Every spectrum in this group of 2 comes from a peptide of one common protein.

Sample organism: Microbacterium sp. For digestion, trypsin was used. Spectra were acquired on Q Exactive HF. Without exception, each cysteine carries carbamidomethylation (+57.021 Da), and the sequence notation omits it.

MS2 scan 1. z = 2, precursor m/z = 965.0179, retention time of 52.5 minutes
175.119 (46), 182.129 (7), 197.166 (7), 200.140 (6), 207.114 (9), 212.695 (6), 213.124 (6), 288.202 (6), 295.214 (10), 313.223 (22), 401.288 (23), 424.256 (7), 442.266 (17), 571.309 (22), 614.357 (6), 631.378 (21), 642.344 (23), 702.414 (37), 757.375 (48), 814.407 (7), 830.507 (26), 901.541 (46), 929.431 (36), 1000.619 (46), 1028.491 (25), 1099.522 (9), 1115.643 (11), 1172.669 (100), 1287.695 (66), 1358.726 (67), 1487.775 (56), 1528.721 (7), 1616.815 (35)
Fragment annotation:
m/z 1172.67: y11
m/z 1358.73: y13
m/z 1287.70: y12
m/z 1487.78: y14
m/z 757.38: b7
m/z 1000.62: y9
m/z 901.54: y8
m/z 175.12: y1
m/z 702.41: y6
m/z 929.43: b9
m/z 1616.82: y15
m/z 830.51: y7
m/z 1028.49: b10
m/z 401.29: y3
m/z 642.34: b6
m/z 571.31: b5
m/z 313.22: b3
m/z 631.38: y5
m/z 442.27: b4
m/z 1115.64: y10
m/z 295.21: b3-18
m/z 1099.52: b11
m/z 182.13: b2-18
m/z 424.26: b4-18
m/z 814.41: b8
m/z 288.20: y2
m/z 200.14: b2
m/z 614.36: y5-17
Sequence: KALEEADGDVAKATEILR
Match confidence: 0.99
Runners-up: none

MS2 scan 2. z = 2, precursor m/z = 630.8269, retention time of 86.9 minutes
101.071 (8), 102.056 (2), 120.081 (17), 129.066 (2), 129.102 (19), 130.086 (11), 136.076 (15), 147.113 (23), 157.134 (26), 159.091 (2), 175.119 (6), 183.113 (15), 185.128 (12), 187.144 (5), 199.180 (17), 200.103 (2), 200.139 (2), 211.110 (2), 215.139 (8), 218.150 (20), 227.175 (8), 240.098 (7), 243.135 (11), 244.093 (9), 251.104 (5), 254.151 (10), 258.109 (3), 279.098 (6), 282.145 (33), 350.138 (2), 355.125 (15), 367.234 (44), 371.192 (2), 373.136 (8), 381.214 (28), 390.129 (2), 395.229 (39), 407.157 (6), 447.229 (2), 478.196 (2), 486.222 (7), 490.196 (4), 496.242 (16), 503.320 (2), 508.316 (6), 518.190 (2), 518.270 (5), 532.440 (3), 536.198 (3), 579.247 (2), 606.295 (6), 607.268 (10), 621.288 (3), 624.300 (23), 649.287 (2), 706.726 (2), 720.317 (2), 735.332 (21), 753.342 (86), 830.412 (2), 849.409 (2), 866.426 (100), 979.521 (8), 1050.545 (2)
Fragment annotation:
m/z 866.43: y7
m/z 753.34: y6
m/z 367.23: a4
m/z 395.23: b4
m/z 282.15: b3
m/z 381.21: y3
m/z 157.13: internal AL-28
m/z 147.11: y1
m/z 624.30: y5
m/z 735.33: y6-18
m/z 218.15: y2
m/z 129.10: y1-18
m/z 199.18: internal LL-28
m/z 496.24: y4
m/z 183.11: a2
m/z 355.13: internal EQD-18
m/z 136.08: immonium Y
m/z 185.13: internal AL
m/z 130.09: y1-17
m/z 243.14: internal LE
m/z 254.15: a3
m/z 607.27: y5-17
m/z 244.09: internal QD
m/z 101.07: immonium Q
m/z 227.18: internal LL
m/z 373.14: internal EQD
m/z 215.14: internal LE-28
m/z 240.10: internal EQ-18
m/z 486.22: internal LEQD
m/z 606.30: y5-18
m/z 407.16: internal QDY
m/z 279.10: internal DY
m/z 508.32: b5
m/z 251.10: internal DY-28
m/z 258.11: internal EQ
m/z 536.20: internal EQDY
m/z 102.06: immonium E
m/z 211.11: b2
m/z 200.14: y2-18
m/z 350.14: internal DYA
m/z 371.19: internal LEQ
m/z 1050.55: y9
m/z 478.20: internal QDYA
Sequence: (-17.03)-QVALLEQDYAK
Match confidence: 0.99
Runners-up: none

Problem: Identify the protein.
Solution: Translation elongation factor Ts (tsf, A0ACD4B1G6, Microbacterium maritypicum).

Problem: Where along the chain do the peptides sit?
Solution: KALEEADGDVAKATEILR (25-42), QVALLEQDYAK (238-248).

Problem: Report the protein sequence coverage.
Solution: They account for 29 of the protein's 275 residues (11%).